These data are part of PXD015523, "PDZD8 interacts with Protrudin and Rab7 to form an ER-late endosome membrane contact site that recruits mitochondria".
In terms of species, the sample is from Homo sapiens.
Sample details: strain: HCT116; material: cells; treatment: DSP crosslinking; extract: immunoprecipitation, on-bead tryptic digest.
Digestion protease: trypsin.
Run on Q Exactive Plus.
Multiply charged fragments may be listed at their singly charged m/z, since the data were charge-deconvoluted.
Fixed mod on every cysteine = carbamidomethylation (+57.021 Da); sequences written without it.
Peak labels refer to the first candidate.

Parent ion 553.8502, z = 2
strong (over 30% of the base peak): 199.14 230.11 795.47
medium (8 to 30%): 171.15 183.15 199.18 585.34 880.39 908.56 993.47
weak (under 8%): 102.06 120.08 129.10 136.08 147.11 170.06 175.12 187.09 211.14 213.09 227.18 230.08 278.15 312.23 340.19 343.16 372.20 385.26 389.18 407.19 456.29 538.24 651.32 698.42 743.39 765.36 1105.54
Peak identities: 102.06 is immonium E, 171.15 is a2, 175.12 is y1, 183.15 is int LP-CO, 199.14 is b2, 211.14 is int LP, 312.23 is b3, 340.19 is int PIE, 385.26 is y3, 456.29 is y4, 585.34 is y5, 698.42 is y6, 795.47 is y7, 908.56 is y8
Putative peptide: VVLPIEAPIR (firm, 99%)
PTMs: none
Cleavages seen: 7 of 9
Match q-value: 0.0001
Source protein: Cytochrome c oxidase subunit 2 (MT-CO2, P00403)
Protein positions: 142-151
Observed mass: 1105.686 Da